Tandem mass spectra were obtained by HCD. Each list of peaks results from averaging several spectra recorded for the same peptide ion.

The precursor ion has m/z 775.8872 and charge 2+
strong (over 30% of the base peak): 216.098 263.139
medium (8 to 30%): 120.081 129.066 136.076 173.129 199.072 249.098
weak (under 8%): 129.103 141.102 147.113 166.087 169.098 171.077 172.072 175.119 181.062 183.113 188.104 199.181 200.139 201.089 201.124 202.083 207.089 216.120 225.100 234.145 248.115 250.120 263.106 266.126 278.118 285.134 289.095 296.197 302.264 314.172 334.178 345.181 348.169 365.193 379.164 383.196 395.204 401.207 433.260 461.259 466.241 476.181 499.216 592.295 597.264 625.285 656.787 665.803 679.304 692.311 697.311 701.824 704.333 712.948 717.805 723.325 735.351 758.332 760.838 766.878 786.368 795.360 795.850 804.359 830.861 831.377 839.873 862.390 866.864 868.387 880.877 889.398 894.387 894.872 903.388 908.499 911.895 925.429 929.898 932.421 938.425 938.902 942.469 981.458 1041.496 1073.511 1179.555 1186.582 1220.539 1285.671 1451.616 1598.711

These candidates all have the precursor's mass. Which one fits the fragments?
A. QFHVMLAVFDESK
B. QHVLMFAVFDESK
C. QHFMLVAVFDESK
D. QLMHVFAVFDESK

B (QHVLMFAVFDESK). Matches among the b and y ions: 5 for A, 9 for B, 6 for C and 6 for D.

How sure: almost certain
Fragment ions: 120.081: immonium F; 129.103: y1-H2O; 147.113: y1; 234.145: y2; 248.115: b2-H2O; 249.098: b2-NH3; 266.126: b2; 345.181: y3-H2O; 348.169: b3-NH3; 365.193: b3; 461.259: b4-NH3; 592.295: b5-NH3; 625.285: y5; 766.878: parent-H2O²⁺; 908.499: b8-H2O; 925.429: y8-NH3; 942.469: y8; 1073.511: y9; 1186.582: y10; 1285.671: y11